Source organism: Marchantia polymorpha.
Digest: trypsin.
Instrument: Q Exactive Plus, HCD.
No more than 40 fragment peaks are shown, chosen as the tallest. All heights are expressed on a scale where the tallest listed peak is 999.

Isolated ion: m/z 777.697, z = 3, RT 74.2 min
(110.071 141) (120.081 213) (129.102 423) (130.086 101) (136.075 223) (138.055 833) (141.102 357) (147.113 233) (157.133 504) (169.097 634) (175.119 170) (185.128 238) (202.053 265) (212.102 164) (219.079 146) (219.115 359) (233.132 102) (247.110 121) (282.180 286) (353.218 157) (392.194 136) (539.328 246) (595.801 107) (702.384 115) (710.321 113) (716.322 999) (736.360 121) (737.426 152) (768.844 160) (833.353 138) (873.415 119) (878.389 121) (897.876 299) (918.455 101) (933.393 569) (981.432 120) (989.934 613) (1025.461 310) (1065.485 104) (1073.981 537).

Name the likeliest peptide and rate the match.
ALPALAEEEEEEFHKTDMNK, 0.99

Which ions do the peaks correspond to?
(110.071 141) [Imm-H] (120.081 213) [Imm-F] (129.102 423) [y1-H2O] (130.086 101) [y1-NH3] (136.075 223) [unassigned] (138.055 833) [unassigned] (141.102 357) [internal-PA-CO] (147.113 233) [y1] (157.133 504) [a2] (169.097 634) [internal-PA] (175.119 170) [unassigned] (185.128 238) [b2] (202.053 265) [unassigned] (212.102 164) [unassigned] (219.079 146) [unassigned] (219.115 359) [unassigned] (233.132 102) [unassigned] (247.110 121) [unassigned] (282.180 286) [b3] (353.218 157) [b4] (392.194 136) [y3] (539.328 246) [unassigned] (595.801 107) [unassigned] (702.384 115) [unassigned] (710.321 113) [unassigned] (716.322 999) [y18+++] (736.360 121) [y6] (737.426 152) [unassigned] (768.844 160) [unassigned] (833.353 138) [y13++] (873.415 119) [y7] (878.389 121) [unassigned] (897.876 299) [y14++] (918.455 101) [unassigned] (933.393 569) [y15++] (981.432 120) [unassigned] (989.934 613) [y16++] (1025.461 310) [y17++] (1065.485 104) [unassigned] (1073.981 537) [y18++].